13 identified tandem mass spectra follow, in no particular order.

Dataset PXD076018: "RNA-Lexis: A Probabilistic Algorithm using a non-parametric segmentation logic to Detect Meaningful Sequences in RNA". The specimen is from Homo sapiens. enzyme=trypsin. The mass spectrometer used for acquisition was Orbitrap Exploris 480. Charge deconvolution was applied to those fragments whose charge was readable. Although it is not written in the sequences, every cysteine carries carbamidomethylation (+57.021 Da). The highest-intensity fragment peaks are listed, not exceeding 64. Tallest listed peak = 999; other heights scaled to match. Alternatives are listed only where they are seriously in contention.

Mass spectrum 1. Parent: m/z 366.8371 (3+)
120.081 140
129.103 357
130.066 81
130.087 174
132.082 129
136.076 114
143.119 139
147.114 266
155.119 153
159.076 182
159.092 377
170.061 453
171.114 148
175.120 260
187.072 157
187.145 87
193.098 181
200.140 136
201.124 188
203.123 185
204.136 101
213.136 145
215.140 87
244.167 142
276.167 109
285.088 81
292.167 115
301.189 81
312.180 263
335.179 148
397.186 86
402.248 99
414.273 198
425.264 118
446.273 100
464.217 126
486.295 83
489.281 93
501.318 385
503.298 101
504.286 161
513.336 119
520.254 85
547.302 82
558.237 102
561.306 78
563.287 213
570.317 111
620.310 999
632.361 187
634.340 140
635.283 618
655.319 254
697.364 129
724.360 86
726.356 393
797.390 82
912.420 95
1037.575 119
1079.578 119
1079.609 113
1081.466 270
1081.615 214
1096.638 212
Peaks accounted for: 175.120 is y1 +R, 312.180 is y2 +H, 425.264 is y3 +I, 213.136 is y3++, 655.319 is y5 +DD, 726.356 is y6 +A, 797.390 is y7 +A, 912.420 is y8 +D, 159.092 is W immonium
Peptide candidates:
1. WDAADDIHR (0.99)
Backbone bonds with an ion: 7 of 8; Protein's organism: Homo sapiens; Order not shown by the fragments: none

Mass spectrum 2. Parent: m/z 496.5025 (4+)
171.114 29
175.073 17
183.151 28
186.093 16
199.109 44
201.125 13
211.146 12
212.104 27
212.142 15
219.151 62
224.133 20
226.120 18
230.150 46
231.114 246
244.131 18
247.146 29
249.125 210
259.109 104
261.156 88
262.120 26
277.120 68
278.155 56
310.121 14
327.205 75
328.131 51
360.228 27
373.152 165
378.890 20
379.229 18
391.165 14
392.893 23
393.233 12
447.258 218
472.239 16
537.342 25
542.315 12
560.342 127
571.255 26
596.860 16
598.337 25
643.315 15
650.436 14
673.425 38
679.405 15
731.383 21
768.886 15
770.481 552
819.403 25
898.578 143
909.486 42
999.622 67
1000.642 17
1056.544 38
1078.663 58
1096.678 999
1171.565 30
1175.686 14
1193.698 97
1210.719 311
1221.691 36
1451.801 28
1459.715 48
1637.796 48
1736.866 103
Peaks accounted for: 278.155 is y2 +MK, 1637.796 is y14, 819.403 is y14++, 1736.866 is y15 +V, 247.146 is b2 +FV, 219.151 is a2
Peptide candidates:
1. FVVTGSKDETIHIYDMK (0.90)
Backbone bonds with an ion: 3 of 16; Protein's organism: Homo sapiens; Order not shown by the fragments: F1-V2, T4-D15, M16-K17

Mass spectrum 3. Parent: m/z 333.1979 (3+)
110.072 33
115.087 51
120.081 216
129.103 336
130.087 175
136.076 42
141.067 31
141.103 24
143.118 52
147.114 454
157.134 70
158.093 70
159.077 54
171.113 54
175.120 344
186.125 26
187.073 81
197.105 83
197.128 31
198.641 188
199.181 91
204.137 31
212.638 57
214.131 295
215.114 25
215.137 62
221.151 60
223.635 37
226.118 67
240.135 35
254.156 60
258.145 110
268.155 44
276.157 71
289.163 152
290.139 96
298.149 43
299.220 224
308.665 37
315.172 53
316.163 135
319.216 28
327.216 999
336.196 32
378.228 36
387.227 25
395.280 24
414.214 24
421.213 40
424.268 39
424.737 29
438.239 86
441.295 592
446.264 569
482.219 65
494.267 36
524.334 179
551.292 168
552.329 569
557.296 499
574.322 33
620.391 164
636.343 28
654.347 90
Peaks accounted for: 147.114 is y1 +K, 276.157 is y2 +E, 446.264 is y4 +LG, 223.635 is y4++, 574.322 is y5 +Q, 214.131 is b2 +GR, 327.216 is b3 +L, 424.268 is b4 +P, 212.638 is b4++, 552.329 is b5 +Q, 129.103 is y1-H2O, 130.087 is y1-NH3, 258.145 is y2-H2O, 557.296 is y5-NH3, 654.347 is y6-NH3, 197.105 is b2-NH3, 268.155 is b5-NH3++, 299.220 is a3, 524.334 is a5, 143.118 is LG-CO internal, 159.077 is GE-CO internal, 171.113 is LG internal, 187.073 is GE internal, 226.118 is PQ internal
Peptide candidates:
1. GRLPQLGEK (0.99)
Backbone bonds with an ion: 6 of 8; Protein's organism: Homo sapiens; Order not shown by the fragments: G1-R2, L6-G7

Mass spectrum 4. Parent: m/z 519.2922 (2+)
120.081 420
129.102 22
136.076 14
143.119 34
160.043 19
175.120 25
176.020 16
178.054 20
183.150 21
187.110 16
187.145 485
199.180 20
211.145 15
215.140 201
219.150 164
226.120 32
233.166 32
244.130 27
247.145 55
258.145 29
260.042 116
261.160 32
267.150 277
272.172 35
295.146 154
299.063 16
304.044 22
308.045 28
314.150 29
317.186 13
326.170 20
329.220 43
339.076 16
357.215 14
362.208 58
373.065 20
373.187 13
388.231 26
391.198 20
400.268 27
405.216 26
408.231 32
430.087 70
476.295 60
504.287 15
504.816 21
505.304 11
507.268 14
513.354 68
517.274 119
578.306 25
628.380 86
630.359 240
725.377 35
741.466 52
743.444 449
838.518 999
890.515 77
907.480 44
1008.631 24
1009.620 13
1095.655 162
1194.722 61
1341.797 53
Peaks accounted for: 175.120 is y1 +R, 388.231 is y3 +NV, 517.274 is y4 +E, 630.359 is y5 +L, 743.444 is y6 +L, 890.515 is y7 +F, 295.146 is b2 +FF, 408.231 is b3 +L, 267.150 is a2, 120.081 is F immonium
Peptide candidates:
1. FFLLENVR (0.99)
Backbone bonds with an ion: 6 of 7; Protein's organism: Homo sapiens; Order not shown by the fragments: N6-V7

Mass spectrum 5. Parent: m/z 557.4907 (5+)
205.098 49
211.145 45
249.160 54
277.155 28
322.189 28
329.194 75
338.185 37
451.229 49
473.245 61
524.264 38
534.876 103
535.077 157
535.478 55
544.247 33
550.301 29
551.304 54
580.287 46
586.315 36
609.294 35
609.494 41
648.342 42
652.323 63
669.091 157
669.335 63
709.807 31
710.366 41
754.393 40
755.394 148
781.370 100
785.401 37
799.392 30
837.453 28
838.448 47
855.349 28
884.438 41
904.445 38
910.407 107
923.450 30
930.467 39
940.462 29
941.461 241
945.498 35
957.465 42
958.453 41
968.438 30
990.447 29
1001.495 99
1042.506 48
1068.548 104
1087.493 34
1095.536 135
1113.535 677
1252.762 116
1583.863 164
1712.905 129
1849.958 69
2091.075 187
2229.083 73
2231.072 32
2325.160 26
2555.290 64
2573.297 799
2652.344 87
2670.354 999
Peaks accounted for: 329.194 is y3 +PGR, 1252.762 is y11, 1583.863 is y14 +SED, 1712.905 is y15 +E, 1849.958 is y16 +H, 2091.075 is y19 +GPS, 2573.297 is y24, 2670.354 is y25 +P, 534.876 is y25^5, 211.145 is b2 +IP, 2555.290 is y24-H2O, 2652.344 is y25-H2O, 338.185 is b7-H2O++, 580.287 is PPRGGD internal, 535.077 is y25^5 iso1
Peptide candidates:
1. IPPRGGDGPSHESEDFPRPLVTLPGR (0.90)
Backbone bonds with an ion: 8 of 25; Order not shown by the fragments: P3-D7, G8-S10, S13-D15, F16-L23, P24-R26

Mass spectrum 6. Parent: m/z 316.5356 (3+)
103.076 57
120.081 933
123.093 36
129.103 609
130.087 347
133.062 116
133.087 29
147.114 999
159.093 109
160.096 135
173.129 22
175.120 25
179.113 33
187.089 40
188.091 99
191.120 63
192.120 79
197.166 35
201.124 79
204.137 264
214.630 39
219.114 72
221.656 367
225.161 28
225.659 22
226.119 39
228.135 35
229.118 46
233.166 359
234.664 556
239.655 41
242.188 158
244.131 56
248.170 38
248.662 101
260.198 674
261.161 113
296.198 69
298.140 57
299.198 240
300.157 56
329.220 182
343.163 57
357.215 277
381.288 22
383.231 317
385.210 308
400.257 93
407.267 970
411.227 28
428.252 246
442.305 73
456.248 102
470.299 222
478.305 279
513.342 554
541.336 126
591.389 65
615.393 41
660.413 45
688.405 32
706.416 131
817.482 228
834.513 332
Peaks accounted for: 147.114 is y1 +K, 260.198 is y2 +L, 407.267 is y3 +F, 204.137 is y3++, 478.305 is y4 +A, 239.655 is y4++, 591.389 is y5 +L, 296.198 is y5++, 706.416 is y6 +D, 834.513 is y7 +K, 242.188 is b2 +LK, 357.215 is b3 +D, 179.113 is b3++, 470.299 is b4 +L, 541.336 is b5 +A, 688.405 is b6 +F, 129.103 is y1-H2O, 130.087 is y1-NH3, 817.482 is y7-NH3, 225.161 is b2-NH3, 329.220 is a3, 442.305 is a4, 513.342 is a5, 660.413 is a6, 191.120 is AF-CO internal, 201.124 is DL-CO internal, 219.114 is AF internal, 229.118 is DL internal, 233.166 is FL-CO internal, 244.131 is KD internal, 261.161 is FL internal, 300.157 is DLA internal, 428.252 is KDLA internal, 120.081 is F immonium
Peptide candidates:
1. LKDLAFLK (0.99)
Backbone bonds with an ion: 7 of 7; Protein's organism: Homo sapiens; Order not shown by the fragments: none

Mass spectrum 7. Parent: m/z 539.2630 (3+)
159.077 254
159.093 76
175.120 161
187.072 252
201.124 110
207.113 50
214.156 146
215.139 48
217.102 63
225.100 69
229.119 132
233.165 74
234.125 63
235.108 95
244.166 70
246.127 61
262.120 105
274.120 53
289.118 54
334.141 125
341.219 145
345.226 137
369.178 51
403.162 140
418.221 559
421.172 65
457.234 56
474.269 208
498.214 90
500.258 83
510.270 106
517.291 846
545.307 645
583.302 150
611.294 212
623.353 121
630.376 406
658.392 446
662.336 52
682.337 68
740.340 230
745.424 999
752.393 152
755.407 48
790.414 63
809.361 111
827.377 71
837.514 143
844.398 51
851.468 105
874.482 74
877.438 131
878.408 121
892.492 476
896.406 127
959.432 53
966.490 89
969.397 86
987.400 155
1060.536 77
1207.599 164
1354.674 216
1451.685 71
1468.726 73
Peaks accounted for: 244.166 is y2 +PK, 341.219 is y3 +P, 892.492 is y7, 1207.599 is y10 +GEE, 1354.674 is y11 +F, 1468.726 is y12 +N, 262.120 is b2 +FN, 874.482 is y7-H2O, 1451.685 is b12-H2O, 234.125 is a2
Peptide candidates:
1. FNFGEEEFKFPPK (0.90)
Backbone bonds with an ion: 6 of 12; Protein's organism: Homo sapiens; Order not shown by the fragments: G4-E6, E7-F10, P12-K13

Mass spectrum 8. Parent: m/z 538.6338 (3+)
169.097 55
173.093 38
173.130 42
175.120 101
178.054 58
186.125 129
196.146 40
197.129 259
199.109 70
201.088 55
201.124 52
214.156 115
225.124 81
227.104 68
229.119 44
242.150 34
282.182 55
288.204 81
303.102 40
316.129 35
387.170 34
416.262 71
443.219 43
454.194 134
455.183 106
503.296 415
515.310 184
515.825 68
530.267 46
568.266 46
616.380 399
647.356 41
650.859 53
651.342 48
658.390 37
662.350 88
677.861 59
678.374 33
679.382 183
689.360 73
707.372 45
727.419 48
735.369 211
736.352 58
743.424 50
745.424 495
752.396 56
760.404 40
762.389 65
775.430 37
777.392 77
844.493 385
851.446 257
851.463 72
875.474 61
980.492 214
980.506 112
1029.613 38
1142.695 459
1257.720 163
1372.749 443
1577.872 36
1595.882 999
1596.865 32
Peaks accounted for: 175.120 is y1 +R, 288.204 is y2 +L, 416.262 is y3 +Q, 503.296 is y4 +S, 616.380 is y5 +L, 745.424 is y6 +E, 844.493 is y7 +V, 727.419 is y6-H2O, 225.124 is b2-H2O, 752.396 is b7-H2O, 851.463 is b8-H2O, 980.506 is b9-H2O, 242.150 is AAV internal
Peptide candidates:
1. EIKQEAAVELSQLR (0.99)
Backbone bonds with an ion: 7 of 13; Protein's organism: Homo sapiens; Order not shown by the fragments: E1-A7

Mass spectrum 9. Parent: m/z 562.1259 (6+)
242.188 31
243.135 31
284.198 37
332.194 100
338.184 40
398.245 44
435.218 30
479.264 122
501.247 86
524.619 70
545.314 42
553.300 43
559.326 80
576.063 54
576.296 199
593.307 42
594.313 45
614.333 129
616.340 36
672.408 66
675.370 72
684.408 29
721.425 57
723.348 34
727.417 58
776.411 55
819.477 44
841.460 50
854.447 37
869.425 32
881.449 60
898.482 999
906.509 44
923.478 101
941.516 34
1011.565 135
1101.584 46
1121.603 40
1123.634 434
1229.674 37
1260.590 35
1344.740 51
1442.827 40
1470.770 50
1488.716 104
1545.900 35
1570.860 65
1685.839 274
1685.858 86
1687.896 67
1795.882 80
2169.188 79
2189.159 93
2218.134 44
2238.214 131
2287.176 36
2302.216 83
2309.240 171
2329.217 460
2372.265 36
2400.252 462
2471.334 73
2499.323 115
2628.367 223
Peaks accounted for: 332.194 is y3 +GQK, 479.264 is y4 +F, 593.307 is y5 +N, 869.425 is y7 +EF, 435.218 is y7++, 1545.900 is b14, 2169.188 is b19, 2329.217 is b20 +C, 2400.252 is b21 +A, 2499.323 is b22 +V, 2628.367 is b23 +E, 723.348 is y6-NH3, 2372.265 is a21, 2471.334 is a22, 284.198 is VLA internal
Peptide candidates:
1. ISKEVLAGRPLFPHVLCHNCAVEFNFGQK (0.90)
Backbone bonds with an ion: 9 of 28; Protein's organism: Homo sapiens; Order not shown by the fragments: I1-H14, V15-N19, G27-K29

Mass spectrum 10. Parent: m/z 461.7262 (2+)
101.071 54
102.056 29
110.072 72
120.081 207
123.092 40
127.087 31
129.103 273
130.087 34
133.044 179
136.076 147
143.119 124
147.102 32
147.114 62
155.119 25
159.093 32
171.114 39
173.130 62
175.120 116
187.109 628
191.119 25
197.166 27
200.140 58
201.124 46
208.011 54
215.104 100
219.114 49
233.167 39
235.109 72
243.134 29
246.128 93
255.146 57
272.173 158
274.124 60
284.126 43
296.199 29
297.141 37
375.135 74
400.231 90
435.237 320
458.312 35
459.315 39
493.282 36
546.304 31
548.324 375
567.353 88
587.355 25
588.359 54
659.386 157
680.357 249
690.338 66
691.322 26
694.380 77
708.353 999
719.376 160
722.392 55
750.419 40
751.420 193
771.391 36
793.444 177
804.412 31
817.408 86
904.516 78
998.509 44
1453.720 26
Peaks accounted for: 175.120 is y1 +R, 272.173 is y2 +P, 435.237 is y3 +Y, 548.324 is y4 +L, 708.353 is y5 +C, 215.104 is b2 +DV, 375.135 is b3 +C, 255.146 is y2-NH3, 691.322 is y5-NH3, 187.109 is a2, 246.128 is CL-CO internal, 274.124 is CL internal, 133.044 is C(cam) immonium, 136.076 is Y immonium
Peptide candidates:
1. DVCLYPR (0.99)
Backbone bonds with an ion: 5 of 6; Protein's organism: Homo sapiens; Order not shown by the fragments: D1-V2

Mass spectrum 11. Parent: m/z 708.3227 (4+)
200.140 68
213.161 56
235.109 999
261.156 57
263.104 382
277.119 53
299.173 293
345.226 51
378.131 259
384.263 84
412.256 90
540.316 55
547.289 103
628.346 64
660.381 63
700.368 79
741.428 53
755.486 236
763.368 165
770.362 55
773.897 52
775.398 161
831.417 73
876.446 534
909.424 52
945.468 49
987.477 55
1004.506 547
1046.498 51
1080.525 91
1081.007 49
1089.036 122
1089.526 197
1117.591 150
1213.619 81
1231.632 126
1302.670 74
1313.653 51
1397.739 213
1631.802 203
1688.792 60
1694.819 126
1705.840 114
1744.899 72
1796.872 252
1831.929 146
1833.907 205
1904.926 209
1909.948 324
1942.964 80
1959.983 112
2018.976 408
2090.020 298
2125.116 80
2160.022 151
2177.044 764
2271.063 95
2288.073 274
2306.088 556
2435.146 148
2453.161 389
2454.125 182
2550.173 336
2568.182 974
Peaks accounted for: 261.156 is y2 +NK, 945.468 is y7, 1705.840 is y13, 1833.907 is y14 +Q, 1904.926 is y15 +A, 2018.976 is y16 +N, 2090.020 is y17 +A, 2177.044 is y18 +S, 1089.036 is y18++, 2306.088 is y19 +E, 2453.161 is y20 +F, 2568.182 is y21 +D, 263.104 is b2 +DF, 378.131 is b3 +D, 1688.792 is y13-NH3, 2160.022 is y18-NH3, 2288.073 is y19-H2O, 2435.146 is y20-H2O, 2550.173 is y21-H2O, 235.109 is a2, 277.119 is FE internal
Peptide candidates:
1. DFDFESANAQFNKEEIDREFHNK (0.99)
Backbone bonds with an ion: 11 of 22; Protein's organism: Homo sapiens; Order not shown by the fragments: D1-F2, F11-I16, D17-H21, N22-K23

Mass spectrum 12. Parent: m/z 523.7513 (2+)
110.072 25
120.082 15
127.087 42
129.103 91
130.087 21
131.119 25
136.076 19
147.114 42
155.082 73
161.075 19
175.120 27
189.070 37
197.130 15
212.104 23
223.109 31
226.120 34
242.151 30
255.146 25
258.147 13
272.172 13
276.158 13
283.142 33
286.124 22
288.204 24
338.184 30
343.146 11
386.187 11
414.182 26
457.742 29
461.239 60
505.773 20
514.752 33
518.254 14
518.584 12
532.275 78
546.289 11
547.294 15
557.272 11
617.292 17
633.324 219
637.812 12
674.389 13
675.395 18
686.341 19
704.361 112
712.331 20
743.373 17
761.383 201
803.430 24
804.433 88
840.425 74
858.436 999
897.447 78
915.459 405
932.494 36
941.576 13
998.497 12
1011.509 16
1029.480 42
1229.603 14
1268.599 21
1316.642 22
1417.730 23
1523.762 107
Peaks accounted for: 147.114 is y1 +K, 276.158 is y2 +E, 461.239 is y5 +GGA, 532.275 is y6 +A, 633.324 is y7 +T, 704.361 is y8 +A, 761.383 is y9 +G, 858.436 is y10 +P, 915.459 is y11 +G, 189.070 is b2 +MG, 286.124 is b3 +P, 343.146 is b4 +G, 414.182 is b5 +A, 129.103 is y1-H2O, 130.087 is y1-NH3, 258.147 is y2-H2O, 743.373 is y9-H2O, 840.425 is y10-H2O, 897.447 is y11-H2O, 161.075 is a2, 386.187 is a5, 514.752 is prec-H2O++, 127.087 is GP-CO internal, 155.082 is GP internal, 212.104 is GPG internal, 226.120 is PGA internal, 283.142 is GPGA internal
Peptide candidates:
1. MGPGATAGGAEK (0.99)
Backbone bonds with an ion: 9 of 11; Protein's organism: Homo sapiens; Order not shown by the fragments: G8-A10

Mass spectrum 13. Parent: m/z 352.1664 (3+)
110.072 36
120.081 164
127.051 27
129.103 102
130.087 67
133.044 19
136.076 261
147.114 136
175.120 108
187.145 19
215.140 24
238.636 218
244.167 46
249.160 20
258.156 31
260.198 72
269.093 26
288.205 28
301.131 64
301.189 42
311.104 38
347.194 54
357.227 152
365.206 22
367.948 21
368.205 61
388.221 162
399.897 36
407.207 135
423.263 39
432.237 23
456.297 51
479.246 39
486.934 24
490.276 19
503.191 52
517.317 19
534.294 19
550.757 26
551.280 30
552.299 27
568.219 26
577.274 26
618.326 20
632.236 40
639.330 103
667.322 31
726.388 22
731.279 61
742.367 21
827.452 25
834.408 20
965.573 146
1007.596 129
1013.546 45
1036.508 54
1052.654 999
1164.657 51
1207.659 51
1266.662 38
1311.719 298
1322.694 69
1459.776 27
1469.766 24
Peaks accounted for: 147.114 is y1 +K, 260.198 is y2 +I, 423.263 is y3 +Y, 552.299 is y4 +E, 667.322 is y5 +D, 301.131 is b2 +YH, 503.191 is b4 +SD, 632.236 is b5 +E, 129.103 is y1-H2O, 130.087 is y1-NH3, 534.294 is y4-H2O, 110.072 is H immonium, 136.076 is Y immonium
Peptide candidates:
1. YHSDEYIK (0.99)
Backbone bonds with an ion: 6 of 7; Protein's organism: Homo sapiens; Order not shown by the fragments: Y1-H2